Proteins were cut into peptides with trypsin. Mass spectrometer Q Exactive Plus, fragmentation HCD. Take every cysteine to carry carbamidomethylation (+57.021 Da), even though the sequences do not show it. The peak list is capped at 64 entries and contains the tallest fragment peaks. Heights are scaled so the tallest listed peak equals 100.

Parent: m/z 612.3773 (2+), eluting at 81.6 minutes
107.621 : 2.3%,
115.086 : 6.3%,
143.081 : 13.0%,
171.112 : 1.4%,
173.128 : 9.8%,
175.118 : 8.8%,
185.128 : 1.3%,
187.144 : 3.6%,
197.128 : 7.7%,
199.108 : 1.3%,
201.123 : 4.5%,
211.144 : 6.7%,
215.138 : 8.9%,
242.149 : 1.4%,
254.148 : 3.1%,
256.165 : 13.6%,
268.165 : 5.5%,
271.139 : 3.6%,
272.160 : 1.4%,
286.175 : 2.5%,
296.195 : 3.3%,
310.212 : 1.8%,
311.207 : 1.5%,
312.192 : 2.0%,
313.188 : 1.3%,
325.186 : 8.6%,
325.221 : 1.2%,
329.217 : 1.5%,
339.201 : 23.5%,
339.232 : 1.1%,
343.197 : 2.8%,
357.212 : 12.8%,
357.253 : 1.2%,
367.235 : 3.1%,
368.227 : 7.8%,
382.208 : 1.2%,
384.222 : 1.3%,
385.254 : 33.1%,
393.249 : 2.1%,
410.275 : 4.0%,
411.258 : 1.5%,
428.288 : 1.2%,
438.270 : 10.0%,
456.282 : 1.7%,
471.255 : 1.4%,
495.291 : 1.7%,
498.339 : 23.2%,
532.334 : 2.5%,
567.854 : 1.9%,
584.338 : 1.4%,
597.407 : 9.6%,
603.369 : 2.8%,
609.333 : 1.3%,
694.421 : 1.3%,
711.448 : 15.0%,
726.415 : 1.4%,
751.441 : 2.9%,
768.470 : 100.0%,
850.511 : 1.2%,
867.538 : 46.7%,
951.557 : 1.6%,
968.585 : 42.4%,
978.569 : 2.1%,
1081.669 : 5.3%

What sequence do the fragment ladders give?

The precursor at m/z 612.3773, charge 2+, has a neutral mass of 1222.740 Da.

y ladder as read from the C-terminus, with water plus a proton (19.018) as the base:
y1 175.118: +156.100 = R
y3 385.254: +210.136 = perhaps L/I + P (order unknown)
y4 498.339: +113.085 = L/I
y5 597.407: +99.068 = V
y6 711.448: +114.041 = N
y7 768.470: +57.022 = G
y8 867.538: +99.068 = V
y9 968.585: +101.047 = T
y10 1081.669: +113.084 = L/I
MH+ - last y ion: 142.08 = possibly A + A

b ions in order from the N-terminus, measured from a proton (1.007):
b2 143.081: +142.074 = possibly A + A
b3 256.165: +113.084 = L/I
b4 357.212: +101.047 = T
b5 456.282: +99.070 = V
b ion 726.415: +270.133 = perhaps N + R (order unknown)

Together the steps give (142.074 Da)LTVGNVL(210.136 Da)R, with each open stretch written as its mass. L is written for L/I.

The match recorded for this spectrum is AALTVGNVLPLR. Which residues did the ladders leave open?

Gap 142.074 -> AA (142.074)
Gap 210.136 -> PL (210.137)
The whole peptide comes to 1222.740 Da, against 1222.740 measured.

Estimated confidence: very high
Annotation: 115.086: a2; 143.081: b2; 173.128: internal TV-CO; 175.118: y1; 185.128: internal AL; 187.144: internal LT-CO; 197.128: internal LT-H2O; 201.123: internal TV; 211.144: internal LP; 215.138: internal LT; 256.165: b3; 268.165: internal ALT-H2O; 271.139: internal VGN; 286.175: internal ALT; 310.212: internal VLP; 329.217: a4; 339.201: b4-H2O; 357.212: b4; 368.227: y3-NH3; 384.222: internal GNVL; 385.254: y3; 428.288: a5; 438.270: b5-H2O; 456.282: b5; 495.291: b6-H2O; 498.339: y4; 532.334: y10-H2O²⁺; 567.854: y11-H2O²⁺; 597.407: y5; 603.369: p-H2O²⁺; 609.333: b7-H2O; 694.421: y6-NH3; 711.448: y6; 726.415: b8; 751.441: y7-NH3; 768.470: y7; 850.511: y8-NH3; 867.538: y8; 951.557: y9-NH3; 968.585: y9; 1081.669: y10